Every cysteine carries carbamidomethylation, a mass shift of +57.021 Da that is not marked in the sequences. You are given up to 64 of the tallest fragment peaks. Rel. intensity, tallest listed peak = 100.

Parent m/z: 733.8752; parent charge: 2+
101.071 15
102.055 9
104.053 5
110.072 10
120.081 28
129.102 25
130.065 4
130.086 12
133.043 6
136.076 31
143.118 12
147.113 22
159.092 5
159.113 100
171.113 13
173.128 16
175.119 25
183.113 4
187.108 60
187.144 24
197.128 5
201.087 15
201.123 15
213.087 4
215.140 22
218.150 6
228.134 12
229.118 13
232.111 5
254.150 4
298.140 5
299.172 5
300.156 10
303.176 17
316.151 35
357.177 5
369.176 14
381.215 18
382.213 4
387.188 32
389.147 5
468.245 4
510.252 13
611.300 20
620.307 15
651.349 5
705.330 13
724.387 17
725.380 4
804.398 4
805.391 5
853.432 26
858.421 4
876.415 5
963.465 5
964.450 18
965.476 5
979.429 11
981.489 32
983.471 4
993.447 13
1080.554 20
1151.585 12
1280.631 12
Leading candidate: SVEAVQEITEYAK (confidence 0.99)
Modifications: none; Chemical formula: C64H103N15O24; Protein match: Peroxisome proliferator-activated receptor gamma (PPARG, P37231); Protein positions: 317-329; Neutral mass: 1465.736 Da; Order not fixed by the main ion series: S1-V2
Fragment ions:
101.07	imm(Q)
102.06	imm(E)
129.10	y1-H2O
130.09	y1-NH3
136.08	imm(Y)
143.12	internal-AV-CO
147.11	y1
159.11	a2
171.11	internal-AV
187.11	b2
187.14	internal-IT-CO
197.13	internal-IT-H2O
201.09	internal-EA
201.12	y2-NH3
215.14	internal-IT
218.15	y2
228.13	internal-VQ
229.12	internal-VE
298.14	b3-H2O
299.17	internal-AVQ
300.16	internal-VEA
316.15	b3
357.18	internal-VQE
369.18	b4-H2O
381.22	y3
387.19	b4
468.25	b5-H2O
510.25	y4
611.30	y5
724.39	y6
853.43	y7
963.47	y8-H2O
964.45	y8-NH3
981.49	y8
1080.55	y9
1151.59	y10
1280.63	y11

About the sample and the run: The sample analysed here came from Homo sapiens. Conditions of this sample: material: colorectal tissue, microdissected cells (FFPE); clinical group: adenoma. Peptides were produced with trypsin as the protease. Dissociation method: HCD.